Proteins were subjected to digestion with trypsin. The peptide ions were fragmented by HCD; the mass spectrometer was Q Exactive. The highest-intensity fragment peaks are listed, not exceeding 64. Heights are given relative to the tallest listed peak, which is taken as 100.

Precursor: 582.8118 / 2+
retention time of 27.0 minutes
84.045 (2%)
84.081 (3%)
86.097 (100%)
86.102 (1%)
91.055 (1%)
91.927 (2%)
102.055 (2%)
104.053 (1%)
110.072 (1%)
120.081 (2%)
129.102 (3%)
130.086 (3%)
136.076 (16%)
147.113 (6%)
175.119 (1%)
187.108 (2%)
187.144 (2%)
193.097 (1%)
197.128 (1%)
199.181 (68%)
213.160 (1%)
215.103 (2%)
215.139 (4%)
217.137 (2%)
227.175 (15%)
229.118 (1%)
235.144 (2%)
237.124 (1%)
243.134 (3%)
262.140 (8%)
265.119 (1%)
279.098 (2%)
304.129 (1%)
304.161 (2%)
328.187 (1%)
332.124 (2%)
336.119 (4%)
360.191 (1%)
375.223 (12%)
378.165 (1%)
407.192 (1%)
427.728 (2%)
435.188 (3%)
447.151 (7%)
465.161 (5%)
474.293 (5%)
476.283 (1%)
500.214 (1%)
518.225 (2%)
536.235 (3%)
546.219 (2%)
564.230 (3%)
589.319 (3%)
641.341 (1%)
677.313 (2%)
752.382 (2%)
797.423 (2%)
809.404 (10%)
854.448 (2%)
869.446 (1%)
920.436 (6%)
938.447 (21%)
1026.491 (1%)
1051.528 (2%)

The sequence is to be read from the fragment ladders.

Charge 2+ and m/z 582.8118 put the neutral mass of the precursor at 1163.609 Da.

y-ion ladder, read starting at the C-terminus, from H2O plus a proton (19.018):
y1 147.113: +128.095 = K
y2 262.140: +115.027 = D
y3 375.223: +113.083 = L/I
y4 474.293: +99.070 = V
y5 589.319: +115.026 = D
y6 752.382: +163.063 = Y
y7 809.404: +57.022 = G
y8 938.447: +129.043 = E
y9 1051.528: +113.081 = L/I
Whole peptide (MH+) minus the last y ion: 113.09 = L/I

Result: LIEGYDVLDK, 1163.607 Da (calculated). Note that the steps do not separate L from I.

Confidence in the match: confident, 99%
Assignments:
| m/z | ion |
|---|---|
| 86.097 | Imm-L/I |
| 199.181 | a2 |
| 938.447 | y8 |
| 136.076 | Imm-Y |
| 227.175 | b2 |
| 375.223 | y3 |
| 809.404 | y7 |
| 262.140 | y2 |
| 920.436 | y8-H2O |
| 147.113 | y1 |
| 474.293 | y4 |
| 465.161 | internal EGYD |
| 215.139 | internal IE-CO |
| 336.119 | internal GYD |
| 129.102 | y1-H2O |
| 589.319 | y5 |
| 243.134 | internal IE |
| 84.081 | Imm-K-NH3 |
| 435.188 | internal GYDV |
| 130.086 | y1-NH3 |
| 1051.528 | y9 |
| 215.103 | internal DV |
| 752.382 | y6 |
| 84.045 | Imm-E-H2O |
| 187.108 | internal DV-CO |
| 279.098 | internal YD |
| 102.055 | Imm-E |
| 378.165 | internal YDV |
| 328.187 | internal DVL |
| 213.160 | internal VL |
| 229.118 | internal LD |